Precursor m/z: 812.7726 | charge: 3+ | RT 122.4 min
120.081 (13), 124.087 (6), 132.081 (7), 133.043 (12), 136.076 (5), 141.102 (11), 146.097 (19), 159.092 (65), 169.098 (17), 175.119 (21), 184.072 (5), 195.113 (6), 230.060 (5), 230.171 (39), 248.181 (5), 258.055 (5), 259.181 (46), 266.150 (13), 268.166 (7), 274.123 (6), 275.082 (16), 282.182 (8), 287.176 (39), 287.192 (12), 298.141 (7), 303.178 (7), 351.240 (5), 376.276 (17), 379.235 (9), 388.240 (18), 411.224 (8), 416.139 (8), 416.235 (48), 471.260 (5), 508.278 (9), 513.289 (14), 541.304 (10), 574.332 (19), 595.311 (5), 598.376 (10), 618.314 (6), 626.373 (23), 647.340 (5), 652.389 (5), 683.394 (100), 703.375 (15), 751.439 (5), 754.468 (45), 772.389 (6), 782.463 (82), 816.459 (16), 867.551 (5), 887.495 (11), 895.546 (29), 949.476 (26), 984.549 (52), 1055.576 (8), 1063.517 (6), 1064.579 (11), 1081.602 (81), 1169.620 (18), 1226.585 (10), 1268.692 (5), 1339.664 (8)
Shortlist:
1. [+229.1629]-GEPLGVIC[+57.0215]NWPPALESALQR | 0.99
PTMs: a TMT 6/10/11-plex tag on the N-terminus and carbamidomethylation on C8
Formula: C106[13C]4H175N28[15N]O31S
Monoisotopic mass: 2435.2834 Da
Error: +5.2 ppm
Backbone bonds with an ion: 17 of 19
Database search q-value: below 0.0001
Taxon: Mus musculus
Order not fixed by the main ion series: S16-L18
Peak annotations:
  175.119 y1
  303.178 y2
  574.332 y5
  703.375 y6
  816.459 y7
  887.495 y8
  984.549 y9
  1081.602 y10
  541.304 y10^2+
  287.192 b1
  416.235 b2
  513.289 b3
  626.373 b4
  683.394 b5
  782.463 b6
  895.546 b7
  1055.576 b8
  1169.620 b9
  1064.579 y10-17
  388.240 a2
  598.376 a4
  754.468 a6
  867.551 a7
  141.102 internal PA-28
  169.098 internal PA
  195.113 internal PP
  266.150 internal PPA
  268.166 internal PLG
  274.123 internal IC[+57.0215]
  275.082 internal C[+57.0215]N
  282.182 internal PAL
  379.235 internal PPAL
  411.224 internal PALE
  508.278 internal PPALE
  595.311 internal PPALES
  133.043 immonium C(cam)
  159.092 immonium W
  230.171 cleaved tag

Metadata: The sample was taken from Mus musculus. Recorded for this sample: material: spinal cord, Triton X-100 insoluble fraction; extract: 0.5% Triton X-100 insoluble fraction. Proteolytic enzyme: trypsin. Tandem mass spectra were obtained on Orbitrap Fusion Lumos.